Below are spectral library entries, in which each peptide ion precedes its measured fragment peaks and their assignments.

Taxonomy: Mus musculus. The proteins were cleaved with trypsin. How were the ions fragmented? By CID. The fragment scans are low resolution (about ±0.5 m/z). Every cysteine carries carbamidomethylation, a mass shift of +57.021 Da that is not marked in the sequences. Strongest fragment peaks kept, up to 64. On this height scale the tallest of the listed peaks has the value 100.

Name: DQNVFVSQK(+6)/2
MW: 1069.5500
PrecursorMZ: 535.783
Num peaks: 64
209.09 3
226.03 4 b2-H2O+
227.12 7 b2-NH3+
244.06 27 b2+
244.93 2
264.17 2 y2-NH3+
281.12 9 y2+
326.23 2
342.06 3
351.24 2 y3-NH3+
358.11 14 b3+
359.10 3 b3+ 13C
367.40 2
368.24 63 y3+
369.16 5 y3+ 13C
412.04 2
413.39 2
429.15 22 a4+
430.22 3
433.71 5
434.44 2
439.11 6 b4-H2O+
440.02 5
457.15 52 b4+
458.13 10 b4+ 13C
467.19 17 y4+
468.16 4 y4+ 13C
478.58 3
483.39 2
501.85 2
503.04 7
510.52 2
518.61 20
527.29 23
529.45 2
571.33 4
574.22 4
586.51 2
587.27 2 b5-NH3+
604.28 11 b5+
605.15 3 b5+ 13C
613.48 7
614.30 100 y5+
615.31 25 y5+ 13C
668.22 5
669.08 3
675.46 2
685.43 2
686.27 14 b6-NH3+
687.17 5 b6-NH3+ 13C
700.61 5
703.31 27 b6+
704.33 5 b6+ 13C
713.30 16 y6+
714.33 7 y6+ 13C
790.35 2 b7+
810.45 2 y7-NH3+
826.41 4
827.43 56 y7+
828.31 16 y7+ 13C
901.54 2
918.36 2 b8+
919.41 2
966.31 3
Match confidence: 0.99

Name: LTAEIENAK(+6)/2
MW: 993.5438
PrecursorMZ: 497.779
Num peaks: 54
142.12 3
152.13 4
153.08 1
169.13 2
173.13 1
187.15 17 a2+
188.18 1
197.15 7 b2-H2O+
201.15 2
215.14 31 b2+
216.18 3
223.07 2
224.20 1
268.09 11 b3-H2O+
269.08 2
286.14 1
302.22 2
314.11 1
338.28 9 y3+
387.22 2 a4+
390.85 4 y7++
397.15 3 b4-H2O+
415.20 15 b4+
416.16 2 b4+ 13C
421.21 1
424.27 1
441.46 6 y8++
449.19 2 y4-H2O+
458.15 2
465.70 1
467.17 24 y4+
468.25 4 y4+ 13C
480.21 2
483.21 1
488.96 50 precursor-H2O++
510.23 3 b5-H2O+
528.28 7 b5+
529.21 2 b5+ 13C
580.32 31 y5+
581.22 6 y5+ 13C
639.22 2
657.32 2 b6+
671.91 1
691.33 2
709.39 21 y6+
710.33 6 y6+ 13C
779.58 4
780.41 100 y7+
781.40 36 y7+ 13C
863.32 1
881.47 9 y8+
882.41 4 y8+ 13C
891.44 3
892.34 1
Match confidence: 0.99